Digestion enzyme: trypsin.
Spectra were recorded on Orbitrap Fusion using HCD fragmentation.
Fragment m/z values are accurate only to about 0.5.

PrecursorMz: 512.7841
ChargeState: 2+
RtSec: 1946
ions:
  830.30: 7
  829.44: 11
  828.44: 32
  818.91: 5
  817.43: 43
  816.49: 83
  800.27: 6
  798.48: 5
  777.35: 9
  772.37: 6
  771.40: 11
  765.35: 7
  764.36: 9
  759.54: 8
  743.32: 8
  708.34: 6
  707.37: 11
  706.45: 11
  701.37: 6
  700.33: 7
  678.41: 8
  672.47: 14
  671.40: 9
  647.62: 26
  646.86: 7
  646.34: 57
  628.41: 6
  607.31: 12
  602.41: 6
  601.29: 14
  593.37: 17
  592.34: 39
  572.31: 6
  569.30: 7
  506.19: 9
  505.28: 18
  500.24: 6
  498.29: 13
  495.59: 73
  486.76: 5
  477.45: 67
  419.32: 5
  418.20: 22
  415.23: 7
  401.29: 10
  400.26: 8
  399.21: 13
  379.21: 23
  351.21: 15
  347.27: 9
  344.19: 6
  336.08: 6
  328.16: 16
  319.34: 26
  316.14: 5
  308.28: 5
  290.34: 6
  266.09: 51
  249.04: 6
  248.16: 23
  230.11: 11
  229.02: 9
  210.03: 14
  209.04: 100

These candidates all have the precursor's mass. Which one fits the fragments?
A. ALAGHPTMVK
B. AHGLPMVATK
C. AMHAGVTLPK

B, which is AHGLPMVATK.

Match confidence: firm, 99%
What each peak is: y3 = 319.34 | y4 = 418.20 | y6 = 646.34 | y8 = 816.49 | y9²⁺ = 477.45 | b2 = 209.04 | b3 = 266.09 | b4 = 379.21 | b6 = 607.31 | b7 = 706.45 | b8 = 777.35 | y2-H2O = 230.11 | y6-H2O = 628.41 | y8-H2O = 798.48 | a4 = 351.21 | a7 = 678.41 | y2 or b3-H2O = 248.16 | y4 isotope = 419.32 | y8 isotope = 817.43